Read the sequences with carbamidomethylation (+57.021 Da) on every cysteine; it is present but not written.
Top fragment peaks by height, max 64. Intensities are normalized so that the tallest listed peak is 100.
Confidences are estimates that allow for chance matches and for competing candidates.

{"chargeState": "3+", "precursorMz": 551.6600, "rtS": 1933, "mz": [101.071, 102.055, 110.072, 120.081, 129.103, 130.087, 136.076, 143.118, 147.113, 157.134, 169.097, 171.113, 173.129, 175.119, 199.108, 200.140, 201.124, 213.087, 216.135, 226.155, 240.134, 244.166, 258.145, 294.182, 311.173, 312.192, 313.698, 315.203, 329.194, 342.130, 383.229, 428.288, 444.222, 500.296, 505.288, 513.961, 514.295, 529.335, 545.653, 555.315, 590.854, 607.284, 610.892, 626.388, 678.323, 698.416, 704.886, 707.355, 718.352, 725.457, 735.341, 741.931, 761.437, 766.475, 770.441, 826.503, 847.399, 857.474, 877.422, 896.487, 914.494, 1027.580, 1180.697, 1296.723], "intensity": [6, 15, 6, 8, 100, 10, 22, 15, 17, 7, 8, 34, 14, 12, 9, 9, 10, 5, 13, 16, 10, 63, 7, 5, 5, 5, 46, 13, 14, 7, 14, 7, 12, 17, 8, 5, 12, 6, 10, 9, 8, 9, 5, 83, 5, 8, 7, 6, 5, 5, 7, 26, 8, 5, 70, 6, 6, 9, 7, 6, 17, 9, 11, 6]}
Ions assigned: 147.11: y1 +K; 244.17: y2 +P; 315.20: y3 +A; 428.29: y4 +L; 529.34: y5 +T; 626.39: y6 +P; 313.70: y6++; 725.46: y7 +V; 826.50: y8 +T; 1180.70: y11 +PKE; 590.85: y11++; 741.93: y14++ +SSK; 770.44: y15++ +G; 513.96: y15+++; 171.11: b2 +LG; 258.15: b3 +S; 698.42: b7; 1027.58: b10 +ETV; 514.30: b10++; 129.10: y1-H2O; 130.09: y1-NH3; 226.16: y2-H2O; 761.44: y15-H2O++; 240.13: b3-H2O; 505.29: b10-H2O++; 143.12: a2; 545.65: precursor-H2O+++; 169.10: internal-AP; 173.13: internal-TV-CO; 199.11: internal-PT; 201.12: internal-TV; 216.14: internal-SK; 294.18: internal-PTL-H2O; 312.19: internal-PTL; 383.23: internal-PTLA; 555.32: internal-PKETV; 102.06: E immonium
Best candidate: LGSSKPKETVPTLAPK
Match confidence: near certain, 99%
Also possible: none in contention
Precursor error: +4.4 ppm | Stretches of unproven order: S4-K5, P6-K7

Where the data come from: Species: Homo sapiens. Sample conditions: strain: K562; material: cytoplasmic fraction; extract: total protein; method: nanoLC-MS/MS Q Exactive Plus, data-dependent. Peptides were produced with trypsin as the protease. Peptide fragmentation: HCD.